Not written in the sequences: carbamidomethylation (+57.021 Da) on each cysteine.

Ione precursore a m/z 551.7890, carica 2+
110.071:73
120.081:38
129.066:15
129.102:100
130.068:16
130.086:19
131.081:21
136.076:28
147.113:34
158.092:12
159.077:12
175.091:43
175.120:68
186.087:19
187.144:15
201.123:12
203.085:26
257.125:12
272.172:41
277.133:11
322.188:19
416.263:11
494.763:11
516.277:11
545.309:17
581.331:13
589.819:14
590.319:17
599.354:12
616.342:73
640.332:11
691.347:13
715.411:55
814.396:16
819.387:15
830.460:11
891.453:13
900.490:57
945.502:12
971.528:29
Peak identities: 158.092 y1-17, 175.091 a2, 175.120 y1, 203.085 b2, 257.125 AGQ internal, 416.263 y3, 545.309 y4, 616.342 y5, 715.411 y6, 900.490 y8, 971.528 y9
Candidate sequences:
1) MAGQVAEQLR | 99%
Modifications: none; Mass error: +3.1 ppm; Explained intensity: 39%; Cleavages seen: 7 of 9; Taxon: Homo sapiens; Neutral mass: 1101.563 Da; Specificity: one end was not made by the enzyme; Residues whose order the peaks leave open: G3-Q4, Q8-L9

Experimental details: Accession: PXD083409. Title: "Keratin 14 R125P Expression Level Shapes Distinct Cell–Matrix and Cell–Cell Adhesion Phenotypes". Sample from Homo sapiens. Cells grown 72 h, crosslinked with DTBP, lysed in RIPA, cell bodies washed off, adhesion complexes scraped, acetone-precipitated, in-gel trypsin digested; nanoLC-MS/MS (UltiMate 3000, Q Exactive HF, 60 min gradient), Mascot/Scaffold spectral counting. Sample details: material: integrin adhesion complexes from keratinocytes; time: 72 h culture; extract: DTBP-crosslinked integrin adhesion complex isolation, in-gel trypsin digestion. Proteolysis was carried out with trypsin. MS/MS acquired on Q Exactive HF.